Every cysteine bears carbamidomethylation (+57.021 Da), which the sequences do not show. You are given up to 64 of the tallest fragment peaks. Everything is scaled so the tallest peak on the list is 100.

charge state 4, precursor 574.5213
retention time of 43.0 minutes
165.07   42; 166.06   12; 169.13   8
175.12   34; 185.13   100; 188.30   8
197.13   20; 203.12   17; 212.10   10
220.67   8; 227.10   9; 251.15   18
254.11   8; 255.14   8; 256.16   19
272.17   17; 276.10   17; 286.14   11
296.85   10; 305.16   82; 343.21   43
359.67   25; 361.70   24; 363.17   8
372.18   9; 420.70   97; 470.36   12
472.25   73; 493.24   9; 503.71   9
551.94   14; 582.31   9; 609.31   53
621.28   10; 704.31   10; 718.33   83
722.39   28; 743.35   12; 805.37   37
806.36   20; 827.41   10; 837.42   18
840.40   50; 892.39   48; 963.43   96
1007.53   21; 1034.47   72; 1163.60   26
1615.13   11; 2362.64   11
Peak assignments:
175.12 → y1
212.10 → b2-CH4SO
255.14 → y2-NH3
272.17 → y2
276.10 → b2
286.14 → GLD internal
305.16 → y5 2+
343.21 → y3
361.70 → y6 2+
472.25 → y4
582.31 → y11 2+
609.31 → y5
722.39 → y6
837.42 → y7
1007.53 → y9
1163.60 → y11
Best match: M[Oxidation]QGYFHGTGHGVGLDIHEAPR (confidence 99%)
Modified residues: oxidation on M1
Chemical formula: C100H147N31O30S
Monoisotopic mass: 2294.0651 Da
Mass error: -3.9 ppm
Intensity explained: 34%

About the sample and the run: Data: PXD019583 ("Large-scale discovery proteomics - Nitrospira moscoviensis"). Derived from Nitrospira moscoviensis. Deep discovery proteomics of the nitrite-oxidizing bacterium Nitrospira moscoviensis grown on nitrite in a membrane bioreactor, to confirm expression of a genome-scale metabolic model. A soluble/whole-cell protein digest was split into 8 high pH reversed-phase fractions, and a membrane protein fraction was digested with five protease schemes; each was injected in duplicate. Sample details: run type: fraction series; strain: M-1; genome: NZ_CP011801.1; material: cells; medium: NOB mineral salts medium with nitrite; setting: membrane bioreactor, steady state; extract: soluble protein fraction, high pH reversed-phase fractionated; fraction: high pH fraction 5. The peptides result from digestion with trypsin. Mass spectrometer used: Q Exactive.